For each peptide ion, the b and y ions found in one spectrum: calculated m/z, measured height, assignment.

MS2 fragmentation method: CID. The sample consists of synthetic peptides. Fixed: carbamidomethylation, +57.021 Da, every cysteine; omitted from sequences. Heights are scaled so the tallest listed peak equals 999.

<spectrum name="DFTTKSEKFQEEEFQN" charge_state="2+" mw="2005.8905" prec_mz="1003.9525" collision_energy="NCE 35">
<mz>364.150 408.188 465.198 537.230 593.293 606.798 664.294 666.273 671.320 680.325 735.841 771.857 795.316 800.362 809.368 822.381 872.905 873.896 923.374 937.463 946.439 1070.443 1084.531 1198.537 1212.589 1327.580 1341.632 1414.612 1470.675 1542.707 1599.717 1643.755 1746.786</mz>
<intensity>30 70 30 20 60 10 20 40 20 110 50 30 50 180 270 90 120 260 130 999 559 110 220 170 330 100 300 260 270 40 290 10 160</intensity>
<annotation>"b3" "y3" "b4" "y4" "b5" "b10++" "y10++" "y5" "b11++" "b6" "b12++" "y12++" "y6" "b13++" "b7" "y13++" "y14++" "b14++" "y7" "b8" "y15++" "y8" "b9" "y9" "b10" "y10" "b11" "y11" "b12" "y12" "b13" "y13" "b14"</annotation>
</spectrum>

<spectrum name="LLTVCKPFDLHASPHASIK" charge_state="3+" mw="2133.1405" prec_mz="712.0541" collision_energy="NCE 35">
<mz>227.175 260.197 278.166 326.692 328.223 347.229 358.212 370.208 418.266 427.292 474.257 480.273 530.799 537.786 555.325 587.322 588.312 594.328 652.378 661.846 662.858 698.376 715.417 739.410 741.892 774.420 790.419 810.447 812.470 854.435 858.948 894.467 903.970 937.983 947.506 954.493 959.538 994.525 1011.035 1060.590 1074.565 1187.649 1419.738</mz>
<intensity>70 50 20 20 60 40 10 20 50 20 230 20 999 20 70 50 60 30 270 50 240 120 10 380 90 170 20 789 80 480 20 90 310 40 120 779 50 170 50 50 559 100 30</intensity>
<annotation>"b2" "y2" "y5++" "y6++" "b3" "y3" "b6++" "y7++" "y4" "b4" "y9++" "b8++" "y10++" "b9++" "y5" "b5" "y11++" "b10++" "y6" "y12++" "b11++" "b12++" "b6" "y7" "b13++" "y14++" "b14++" "y8" "b7" "y15++" "b15++" "b16++" "y16++" "b17++" "y9" "y17++" "b8" "b18++" "y18++" "y10" "b9" "b10" "y13"</annotation>
</spectrum>

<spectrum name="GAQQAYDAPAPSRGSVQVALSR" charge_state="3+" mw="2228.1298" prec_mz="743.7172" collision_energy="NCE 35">
<mz>257.124 385.183 446.272 456.220 545.341 619.283 628.857 657.315 664.376 673.399 712.902 729.342 734.310 748.421 772.468 778.876 805.348 887.466 892.440 916.521 922.984 927.958 973.437 987.014 1051.043</mz>
<intensity>30 20 10 110 10 80 240 30 40 20 480 20 90 60 10 20 400 999 10 40 470 10 70 330 20</intensity>
<annotation>"b3" "b4" "y4" "b5" "y5" "b6" "y12++" "b13++" "y13++" "y6" "y14++" "b15++" "b7" "y15++" "y7" "b16++" "b8" "y17++" "b18++" "y9" "y18++" "b19++" "b10" "y19++" "y20++"</annotation>
</spectrum>

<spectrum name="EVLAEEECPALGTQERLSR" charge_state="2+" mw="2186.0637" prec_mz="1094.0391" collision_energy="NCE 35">
<mz>375.235 531.336 614.344 671.325 694.359 758.880 800.367 823.402 887.923 923.442 946.506 960.398 979.984 1029.518 1059.591 1130.628 1227.680 1241.572 1387.711 1925.927</mz>
<intensity>69 172 172 69 999 689 69 344 69 138 138 34 241 655 69 34 103 69 69 34</intensity>
<annotation>"y3" "y4" "y11++" "b6" "y12++" "y13++" "b7" "y14++" "y15++" "y16++" "y8" "b8" "y17++" "y18++" "y9" "y10" "y11" "b11" "y12" "b17"</annotation>
</spectrum>

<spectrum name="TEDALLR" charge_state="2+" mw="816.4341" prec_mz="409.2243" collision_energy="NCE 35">
<mz>175.119 231.098 288.203 346.124 401.287 417.162 472.324 530.246 587.351 643.330 716.394</mz>
<intensity>20 410 60 90 70 20 100 20 999 10 20</intensity>
<annotation>"y1" "b2" "y2" "b3" "y3" "b4" "y4" "b5" "y5" "b6" "y6"</annotation>
</spectrum>

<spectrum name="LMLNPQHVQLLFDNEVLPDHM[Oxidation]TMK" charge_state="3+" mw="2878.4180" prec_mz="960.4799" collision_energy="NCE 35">
<mz>332.151 358.216 379.201 438.191 467.252 472.259 494.733 526.236 531.282 544.267 569.312 587.824 608.789 644.366 663.295 665.810 697.370 717.900 723.324 775.413 778.322 796.858 832.435 834.429 853.400 875.375 896.956 909.942 933.497 946.490 973.971 988.459 1003.032 1023.505 1051.559 1061.556 1087.527 1092.035 1109.072 1156.064 1174.640 1177.602 1204.590 1216.570 1261.612 1287.724 1318.154 1330.613 1367.163 1383.674 1434.793 1445.640 1549.820 1592.708 1705.792 1792.905</mz>
<intensity>20 10 20 50 20 80 70 40 20 50 20 30 30 120 120 100 50 150 30 70 70 70 120 110 100 999 250 50 320 220 30 370 150 90 30 110 240 80 70 180 180 60 689 100 160 150 60 60 50 60 70 50 60 40 10 50</intensity>
<annotation>"y5++" "b3" "y3" "y7++" "b8++" "b4" "y8++" "y4" "b9++" "y9++" "b5" "b10++" "y10++" "b11++" "y5" "y11++" "b6" "b12++" "y12++" "b13++" "y6" "y13++" "b14++" "b7" "y14++" "y7" "b15++" "y15++" "b8" "b16++" "y16++" "y8" "b17++" "y17++" "b18++" "b9" "y9" "y18++" "b19++" "y19++" "b10" "b20++" "y20++" "y10" "y21++" "b11" "y22++" "y11" "b23++" "y23++" "b12" "y12" "b13" "y13" "y14" "b15"</annotation>
</spectrum>

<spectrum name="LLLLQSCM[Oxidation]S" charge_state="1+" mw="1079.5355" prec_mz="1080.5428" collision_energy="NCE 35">
<mz>340.259 413.116 453.344 500.148 581.402 628.207 668.434 741.291 828.465 854.375 967.459 975.500</mz>
<intensity>100 110 110 260 340 450 140 729 250 669 20 999</intensity>
<annotation>"b3" "y3" "b4" "y4" "b5" "y5" "b6" "y6" "b7" "y7" "y8" "b8"</annotation>
</spectrum>